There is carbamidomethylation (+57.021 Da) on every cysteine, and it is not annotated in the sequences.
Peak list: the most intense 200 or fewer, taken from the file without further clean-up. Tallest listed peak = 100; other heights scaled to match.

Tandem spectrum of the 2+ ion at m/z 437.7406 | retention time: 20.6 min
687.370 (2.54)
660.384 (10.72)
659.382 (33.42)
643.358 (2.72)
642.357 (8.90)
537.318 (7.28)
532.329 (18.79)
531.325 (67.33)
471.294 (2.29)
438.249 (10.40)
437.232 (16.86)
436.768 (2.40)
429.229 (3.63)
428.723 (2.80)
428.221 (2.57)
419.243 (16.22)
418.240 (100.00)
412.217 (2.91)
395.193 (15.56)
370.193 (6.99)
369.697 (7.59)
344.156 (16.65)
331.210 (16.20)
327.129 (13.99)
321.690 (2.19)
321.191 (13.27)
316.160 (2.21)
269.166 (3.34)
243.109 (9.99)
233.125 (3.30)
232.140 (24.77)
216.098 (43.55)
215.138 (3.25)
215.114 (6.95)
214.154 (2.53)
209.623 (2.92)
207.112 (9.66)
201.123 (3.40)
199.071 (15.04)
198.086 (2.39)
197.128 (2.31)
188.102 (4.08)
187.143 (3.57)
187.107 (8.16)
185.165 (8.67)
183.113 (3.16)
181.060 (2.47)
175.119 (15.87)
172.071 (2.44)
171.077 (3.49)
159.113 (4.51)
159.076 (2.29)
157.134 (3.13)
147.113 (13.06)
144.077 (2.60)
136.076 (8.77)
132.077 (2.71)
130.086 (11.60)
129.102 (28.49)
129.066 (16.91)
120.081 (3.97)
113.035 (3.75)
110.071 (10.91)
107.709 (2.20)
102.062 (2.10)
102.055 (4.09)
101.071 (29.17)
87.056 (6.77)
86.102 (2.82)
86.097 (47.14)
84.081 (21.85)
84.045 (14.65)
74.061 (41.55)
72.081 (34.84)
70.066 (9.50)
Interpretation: TNQLSVGR [secure]
Mods: none
Formula: C35H63N13O13
Calculated monoisotopic mass: 873.4668 Da
Intensity explained: 70%
Cleavages seen: 6 of 7
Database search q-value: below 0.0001
Neutral mass: 873.467 Da
Fragment assignments: 72.081 -> Imm-V | 74.061 -> a1 | 84.045 -> Imm-Q-NH3 | 86.097 -> Imm-L/I | 87.056 -> Imm-N | 101.071 -> Imm-Q | 159.113 -> int(SV-CO) | 175.119 -> y1 | 183.113 -> int(LS-H2O) | 187.107 -> int(SV) | 188.102 -> a2 | 198.086 -> b2-H2O | 199.071 -> b2-NH3 | 201.123 -> int(LS) | 209.623 -> y4++ | 215.114 -> y2-NH3 | 216.098 -> b2 | 232.140 -> y2 | 243.109 -> int(NQ) | 316.160 -> a3 | 321.191 -> y6-H2O++ | 321.690 -> y6-H2O++ isotope | 327.129 -> b3-NH3 | 331.210 -> y3 | 344.156 -> b3 | 418.240 -> y4 | 419.243 -> y4 isotope | 429.229 -> prec-NH3++ | 531.325 -> y5 | 532.329 -> y5 isotope | 642.357 -> y6-NH3 | 643.358 -> y6-NH3 isotope | 659.382 -> y6 | 660.384 -> y6 isotope

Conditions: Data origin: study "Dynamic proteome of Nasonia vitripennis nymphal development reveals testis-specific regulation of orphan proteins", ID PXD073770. Source organism: Nasonia vitripennis. The digesting enzyme was trypsin. Acquisition was done on Q Exactive HF.